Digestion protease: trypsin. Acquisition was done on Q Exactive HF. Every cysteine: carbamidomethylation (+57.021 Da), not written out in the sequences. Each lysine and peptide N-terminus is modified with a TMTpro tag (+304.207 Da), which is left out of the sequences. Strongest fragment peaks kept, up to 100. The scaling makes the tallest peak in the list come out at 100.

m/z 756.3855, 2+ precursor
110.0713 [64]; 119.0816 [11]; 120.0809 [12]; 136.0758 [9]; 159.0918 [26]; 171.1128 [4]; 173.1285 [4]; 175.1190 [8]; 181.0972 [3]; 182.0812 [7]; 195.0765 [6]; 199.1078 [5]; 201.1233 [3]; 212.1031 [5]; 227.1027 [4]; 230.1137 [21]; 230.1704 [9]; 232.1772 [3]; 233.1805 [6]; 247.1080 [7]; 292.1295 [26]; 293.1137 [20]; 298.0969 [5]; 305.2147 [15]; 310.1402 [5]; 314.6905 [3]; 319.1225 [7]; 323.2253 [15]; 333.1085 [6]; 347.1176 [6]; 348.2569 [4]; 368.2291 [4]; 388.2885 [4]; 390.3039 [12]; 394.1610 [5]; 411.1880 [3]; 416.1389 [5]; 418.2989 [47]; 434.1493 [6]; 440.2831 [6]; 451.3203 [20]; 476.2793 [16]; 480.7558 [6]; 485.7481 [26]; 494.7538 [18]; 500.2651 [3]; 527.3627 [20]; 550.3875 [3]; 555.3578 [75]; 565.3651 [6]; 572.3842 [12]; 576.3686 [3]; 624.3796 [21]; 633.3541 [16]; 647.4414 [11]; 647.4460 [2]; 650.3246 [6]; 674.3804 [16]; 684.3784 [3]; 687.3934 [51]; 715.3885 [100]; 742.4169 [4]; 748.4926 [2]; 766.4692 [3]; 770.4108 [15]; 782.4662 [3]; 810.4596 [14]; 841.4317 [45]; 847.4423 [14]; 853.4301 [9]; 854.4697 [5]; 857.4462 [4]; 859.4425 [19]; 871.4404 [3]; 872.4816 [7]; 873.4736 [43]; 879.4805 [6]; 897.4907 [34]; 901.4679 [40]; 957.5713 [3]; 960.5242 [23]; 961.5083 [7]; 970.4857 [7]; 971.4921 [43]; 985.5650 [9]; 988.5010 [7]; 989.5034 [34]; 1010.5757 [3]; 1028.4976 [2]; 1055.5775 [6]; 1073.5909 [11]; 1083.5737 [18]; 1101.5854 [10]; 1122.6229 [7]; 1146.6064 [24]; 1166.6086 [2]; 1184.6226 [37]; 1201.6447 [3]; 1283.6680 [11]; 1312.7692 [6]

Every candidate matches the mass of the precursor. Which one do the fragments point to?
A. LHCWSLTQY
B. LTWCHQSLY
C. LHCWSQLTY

Option: A; peptide: LHCWSLTQY.

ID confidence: 0.99
Fragment annotation: 182.0812: y1; 310.1402: y2; 411.1880: y3; 418.2989: b1; 555.3578: b2; 715.3885: b3; 901.4679: b4; 988.5010: b5; 494.7538: b5++; 1101.5854: b6; 292.1295: y2-H2O; 293.1137: y2-NH3; 394.1610: y3-NH3; 970.4857: b5-H2O; 485.7481: b5-H2O++; 1083.5737: b6-H2O; 1184.6226: b7-H2O; 390.3039: a1; 527.3627: a2; 687.3934: a3; 873.4736: a4; 1073.5909: a6; 173.1285: internal-SL-CO; 201.1233: internal-SL; 212.1031: internal-TQ-H2O; 230.1137: internal-TQ; 298.0969: internal-HC; 319.1225: internal-CW-CO; 347.1176: internal-CW; 416.1389: internal-CWS-H2O; 434.1493: internal-CWS; 110.0713: imm H; 136.0758: imm Y; 159.0918: imm W; 305.2147: whole tag